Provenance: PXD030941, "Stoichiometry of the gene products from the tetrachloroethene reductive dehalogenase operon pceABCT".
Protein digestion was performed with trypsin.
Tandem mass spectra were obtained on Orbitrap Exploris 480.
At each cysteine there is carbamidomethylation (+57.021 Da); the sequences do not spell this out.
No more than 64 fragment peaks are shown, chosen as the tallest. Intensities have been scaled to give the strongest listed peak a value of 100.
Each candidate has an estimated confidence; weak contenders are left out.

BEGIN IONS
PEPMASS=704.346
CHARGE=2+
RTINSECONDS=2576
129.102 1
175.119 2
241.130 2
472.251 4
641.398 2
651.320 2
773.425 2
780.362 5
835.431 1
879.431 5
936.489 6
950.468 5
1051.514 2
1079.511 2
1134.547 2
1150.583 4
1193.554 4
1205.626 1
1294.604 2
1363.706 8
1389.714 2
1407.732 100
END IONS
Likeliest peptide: ITNEAVEQQYGR [high]
Explained intensity: 17%
Backbone bonds with an ion: 8 of 11
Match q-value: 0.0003
Peaks accounted for: [(175.119, "y1"), (651.320, "y5"), (780.362, "y6"), (879.431, "y7"), (950.468, "y8"), (1079.511, "y9"), (1193.554, "y10"), (1294.604, "y11")]
Further peaks fit a co-eluting peptide: TRVDYTVGQNVR/2 at m/z 704.37, with b4 472.251, y7 773.425, b7 835.431, y8 936.489, y9 1051.514, b10 1134.547, y10 1150.583